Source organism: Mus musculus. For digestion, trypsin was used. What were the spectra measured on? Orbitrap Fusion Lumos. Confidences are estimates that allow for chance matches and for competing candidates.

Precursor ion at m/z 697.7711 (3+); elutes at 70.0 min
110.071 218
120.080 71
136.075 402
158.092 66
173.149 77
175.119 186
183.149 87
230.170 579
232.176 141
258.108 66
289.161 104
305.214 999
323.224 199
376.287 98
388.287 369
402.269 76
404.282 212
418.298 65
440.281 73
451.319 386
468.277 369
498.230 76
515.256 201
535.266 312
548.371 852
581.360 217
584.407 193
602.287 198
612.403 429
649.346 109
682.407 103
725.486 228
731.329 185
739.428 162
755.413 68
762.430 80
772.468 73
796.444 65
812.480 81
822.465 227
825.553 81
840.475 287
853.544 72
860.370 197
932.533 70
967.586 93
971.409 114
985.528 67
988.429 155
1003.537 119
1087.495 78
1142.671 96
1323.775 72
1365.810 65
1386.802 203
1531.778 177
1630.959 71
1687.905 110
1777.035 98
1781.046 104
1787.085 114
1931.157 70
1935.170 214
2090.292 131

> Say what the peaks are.
y1 = 451.319; y2 = 548.371; b1 = 402.269; b3 = 612.403; b4 = 725.486; b5 = 853.544; b8^2 = 772.468; b9-NH3^2 = 812.480; a3 = 584.407; a5 = 825.553; cleaved tag = 305.214

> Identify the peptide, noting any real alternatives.
[+304.2071]-PPIIQEEK[+304.2071]PK[+304.2071] (99%)

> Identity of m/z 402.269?
It is b1 at m/z 402.269: the first residue (P), charge 1+.

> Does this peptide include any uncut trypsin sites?
Count: 0.